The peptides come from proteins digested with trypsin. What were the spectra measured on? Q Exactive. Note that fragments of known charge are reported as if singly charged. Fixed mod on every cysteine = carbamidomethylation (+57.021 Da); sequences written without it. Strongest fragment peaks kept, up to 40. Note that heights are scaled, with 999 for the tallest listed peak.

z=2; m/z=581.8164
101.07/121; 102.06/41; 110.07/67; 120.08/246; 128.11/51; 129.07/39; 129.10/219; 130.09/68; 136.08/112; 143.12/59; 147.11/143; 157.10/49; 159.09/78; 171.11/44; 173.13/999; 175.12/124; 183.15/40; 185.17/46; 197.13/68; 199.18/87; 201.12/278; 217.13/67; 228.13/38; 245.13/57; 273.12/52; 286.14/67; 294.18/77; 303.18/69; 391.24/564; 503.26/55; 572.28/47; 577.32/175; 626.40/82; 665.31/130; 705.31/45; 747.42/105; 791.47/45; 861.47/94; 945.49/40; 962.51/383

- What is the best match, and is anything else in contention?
  TVTNGLWPFK
Chance of being right: 0.99

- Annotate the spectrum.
  F immonium	120.08
y1-H2O	129.10
y1-NH3	130.09
int. GL-CO	143.12
y1	147.11
W immonium	159.09
int. GL	171.11
a2	173.13
b2	201.12
int. PF-CO	217.13
int. PF	245.13
int. TNG	273.12
y2	294.18
y3	391.24
y4	577.32
y6	747.42
y7	861.47
y8-NH3	945.49
y8	962.51

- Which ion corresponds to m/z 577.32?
  m/z 577.32: y4, the last 4 residues (WPFK), charge 1+.

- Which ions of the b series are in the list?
  b2.

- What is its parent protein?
  60S ribosomal protein L7, putative (Tb07.43M14.130, Q57V35), residues 212 to 221; number of other genes with the same peptide: 1.

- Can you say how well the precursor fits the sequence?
  Calculated m/z: 581.8164; error: 0.0 ppm.